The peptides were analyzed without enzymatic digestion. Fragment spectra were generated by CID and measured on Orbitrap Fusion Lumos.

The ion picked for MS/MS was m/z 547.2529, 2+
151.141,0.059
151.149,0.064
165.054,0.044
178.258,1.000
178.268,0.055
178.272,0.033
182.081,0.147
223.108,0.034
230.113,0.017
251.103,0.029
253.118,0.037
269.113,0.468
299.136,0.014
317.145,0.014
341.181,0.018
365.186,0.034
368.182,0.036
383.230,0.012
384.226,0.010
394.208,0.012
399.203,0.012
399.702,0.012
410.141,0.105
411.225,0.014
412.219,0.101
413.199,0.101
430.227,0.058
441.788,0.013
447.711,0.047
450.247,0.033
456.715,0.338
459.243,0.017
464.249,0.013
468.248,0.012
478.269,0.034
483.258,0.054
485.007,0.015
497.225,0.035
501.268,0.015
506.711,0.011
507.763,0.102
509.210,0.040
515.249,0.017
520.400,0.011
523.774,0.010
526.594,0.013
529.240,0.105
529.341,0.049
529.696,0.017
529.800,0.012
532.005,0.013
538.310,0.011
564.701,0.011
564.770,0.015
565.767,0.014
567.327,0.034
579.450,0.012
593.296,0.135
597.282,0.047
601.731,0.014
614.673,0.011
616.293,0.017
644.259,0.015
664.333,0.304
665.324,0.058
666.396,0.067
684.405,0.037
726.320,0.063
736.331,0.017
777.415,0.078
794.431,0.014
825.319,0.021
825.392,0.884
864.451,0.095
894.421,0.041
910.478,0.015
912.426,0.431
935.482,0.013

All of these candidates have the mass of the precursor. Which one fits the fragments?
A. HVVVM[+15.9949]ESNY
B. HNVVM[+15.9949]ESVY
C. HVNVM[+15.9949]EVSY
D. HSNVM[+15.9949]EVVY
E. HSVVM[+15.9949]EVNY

Best fit: C

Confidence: 0.99
What each peak is:
182.081  y1
269.113  y2
368.182  y3
497.225  y4
644.259  y5
450.247  b4
597.282  b5
726.320  b6
825.392  b7
413.199  b7(2+)
912.426  b8
456.715  b8(2+)
251.103  y2-H2O
894.421  b8-H2O
447.711  b8-H2O(2+)
515.249  precursor-CH4SO(2+)